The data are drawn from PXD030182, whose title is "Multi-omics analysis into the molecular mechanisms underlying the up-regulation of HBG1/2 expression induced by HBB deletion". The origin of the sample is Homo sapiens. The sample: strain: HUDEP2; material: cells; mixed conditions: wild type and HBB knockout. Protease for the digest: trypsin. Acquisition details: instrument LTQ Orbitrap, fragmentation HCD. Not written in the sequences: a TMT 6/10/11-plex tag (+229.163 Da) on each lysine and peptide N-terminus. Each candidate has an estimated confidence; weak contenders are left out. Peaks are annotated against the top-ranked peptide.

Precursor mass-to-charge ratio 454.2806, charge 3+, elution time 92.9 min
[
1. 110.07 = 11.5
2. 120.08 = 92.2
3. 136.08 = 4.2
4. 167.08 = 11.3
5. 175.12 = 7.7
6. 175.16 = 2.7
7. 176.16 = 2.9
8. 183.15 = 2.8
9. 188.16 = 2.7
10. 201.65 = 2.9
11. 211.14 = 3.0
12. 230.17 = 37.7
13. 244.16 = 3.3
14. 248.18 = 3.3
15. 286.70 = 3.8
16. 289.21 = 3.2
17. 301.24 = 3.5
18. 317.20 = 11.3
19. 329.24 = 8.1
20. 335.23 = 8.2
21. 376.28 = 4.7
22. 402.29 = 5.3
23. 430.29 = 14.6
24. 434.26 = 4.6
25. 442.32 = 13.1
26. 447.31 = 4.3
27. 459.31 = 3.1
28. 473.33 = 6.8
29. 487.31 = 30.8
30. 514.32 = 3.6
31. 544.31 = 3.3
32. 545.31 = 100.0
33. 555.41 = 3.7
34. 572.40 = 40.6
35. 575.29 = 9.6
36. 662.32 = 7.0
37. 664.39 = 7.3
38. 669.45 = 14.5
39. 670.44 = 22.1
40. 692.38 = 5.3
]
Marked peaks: 376.28 [y1 +K]; 459.31 [y2 +T[-18.0106]]; 572.40 [y3 +L]; 286.70 [y3^2]; 669.45 [y4 +P]; 335.23 [y4^2]; 317.20 [b1 +S]; 430.29 [b2 +I]; 545.31 [b3 +D]; 692.38 [b4 +F]; 289.21 [a1]; 402.29 [a2]; 664.39 [a4]; 183.15 [internal-PL-CO]; 211.14 [internal-PL]; 120.08 [Imm-F]; 230.17 [intact tag]
Proposed peptides:
* SIDFPLT[-18.0106]K: highly likely
PTMs: dehydration on T7 | Theoretical neutral mass: 1359.8168 Da | Taxon: Homo sapiens